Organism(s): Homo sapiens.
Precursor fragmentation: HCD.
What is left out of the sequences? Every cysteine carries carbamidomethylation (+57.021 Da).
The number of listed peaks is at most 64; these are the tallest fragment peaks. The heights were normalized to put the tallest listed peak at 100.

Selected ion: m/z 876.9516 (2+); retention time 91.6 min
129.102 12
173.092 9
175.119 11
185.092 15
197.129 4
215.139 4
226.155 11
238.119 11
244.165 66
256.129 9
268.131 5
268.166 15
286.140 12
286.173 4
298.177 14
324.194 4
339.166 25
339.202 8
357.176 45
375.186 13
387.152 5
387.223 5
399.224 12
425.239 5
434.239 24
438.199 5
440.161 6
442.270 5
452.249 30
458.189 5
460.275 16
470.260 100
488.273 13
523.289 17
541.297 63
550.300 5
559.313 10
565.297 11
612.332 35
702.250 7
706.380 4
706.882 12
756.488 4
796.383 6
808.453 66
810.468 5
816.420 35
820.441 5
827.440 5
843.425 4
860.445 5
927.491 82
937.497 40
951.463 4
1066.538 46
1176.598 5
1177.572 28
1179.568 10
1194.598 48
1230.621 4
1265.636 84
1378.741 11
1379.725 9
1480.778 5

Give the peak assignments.
244.17 -> y_2 +PK, 470.26 -> y_4 +PE, 541.30 -> y_5 +A, 612.33 -> y_6 +A, 808.45 -> y_8 +PV, 937.50 -> y_9 +E, 1066.54 -> y_10 +E, 1194.60 -> y_11 +Q, 1265.64 -> y_12 +A, 173.09 -> b_2 +AT, 375.19 -> b_4 +TT, 488.27 -> b_5 +L, 559.31 -> b_6 +A, 129.10 -> y_1-H2O, 226.16 -> y_2-H2O, 452.25 -> y_4-H2O, 523.29 -> y_5-H2O, 1176.60 -> y_11-H2O, 1177.57 -> y_11-NH3, 256.13 -> b_3-H2O, 357.18 -> b_4-H2O, 460.28 -> a_5, 197.13 -> PV internal, 215.14 -> TL internal, 268.17 -> PVA internal, 286.17 -> TLA internal, 339.20 -> PVAA internal, 387.15 -> QEE internal, 387.22 -> TTLA internal, 458.19 -> AQEE internal, 565.30 -> PVAAPE internal

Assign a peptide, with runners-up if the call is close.
ATTTLAQEEPVAAPEPK
ID confidence: 0.99
Not ruled out: none close

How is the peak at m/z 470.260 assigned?
The ion y_4 accounts for m/z 470.260: the last 4 residues (PEPK), charge 1+.

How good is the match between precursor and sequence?
The calculated m/z is 876.9543, so the error is -3.1 ppm.

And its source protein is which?
Serine/arginine repetitive matrix protein 1 (SRRM1, Q8IYB3), residues 853 to 869.

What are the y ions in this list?
y2, y4, y5, y6, y8, y9, y10, y11 and y12.